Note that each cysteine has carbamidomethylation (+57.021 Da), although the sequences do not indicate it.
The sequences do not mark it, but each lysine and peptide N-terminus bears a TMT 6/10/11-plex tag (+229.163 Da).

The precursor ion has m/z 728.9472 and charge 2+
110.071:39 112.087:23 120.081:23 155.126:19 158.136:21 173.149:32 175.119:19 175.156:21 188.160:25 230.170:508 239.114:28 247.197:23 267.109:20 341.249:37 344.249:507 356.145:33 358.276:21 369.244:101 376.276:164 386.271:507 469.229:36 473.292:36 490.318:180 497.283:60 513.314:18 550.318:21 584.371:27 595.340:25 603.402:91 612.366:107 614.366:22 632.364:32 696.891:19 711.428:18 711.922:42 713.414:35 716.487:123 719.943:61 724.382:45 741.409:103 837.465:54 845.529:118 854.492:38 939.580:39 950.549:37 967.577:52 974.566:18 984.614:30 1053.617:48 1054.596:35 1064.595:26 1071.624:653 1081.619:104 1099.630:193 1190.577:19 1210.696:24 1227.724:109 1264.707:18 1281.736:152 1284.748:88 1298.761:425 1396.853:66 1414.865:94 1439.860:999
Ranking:
1) RPEELINK - very strong
Molecular formula: C59[13C]8H115N15[15N]2O18
Monoisotopic mass: 1455.8815 Da
Precursor error: -1.1 ppm
Backbone bonds with an ion: 7 of 7
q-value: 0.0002
Measured neutral mass: 1455.880 Da
Order taken from the database: none
Fragment matches: y1 = 376.28, y2 = 490.32, y3 = 603.40, y4 = 716.49, y5 = 845.53, y6 = 974.57, y7 = 1071.62, b1 = 386.27, b3 = 612.37, b4 = 741.41, b5 = 854.49, b6 = 967.58, b7 = 1081.62, y2-NH3 = 473.29, y7-H2O = 1053.62, y7-NH3 = 1054.60, b3-NH3 = 595.34, b4-NH3 = 724.38, b5-NH3 = 837.47, b6-NH3 = 950.55, b7-NH3 = 1064.60, a1 = 358.28, a3 = 584.37, a4 = 713.41, a6 = 939.58, precursor-H2O 2+ = 719.94, PEE internal = 356.15, PEEL internal = 469.23, immonium R-NH3 = 112.09, whole tag = 230.17

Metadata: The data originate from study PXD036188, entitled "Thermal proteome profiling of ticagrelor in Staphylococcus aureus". Taxonomy: Staphylococcus aureus. Experimental condition: tmt mix: ticagrelor doses and temperatures (2D thermal proteome profiling). Peptides were generated by digestion with trypsin. Tandem mass spectra were obtained on Q Exactive.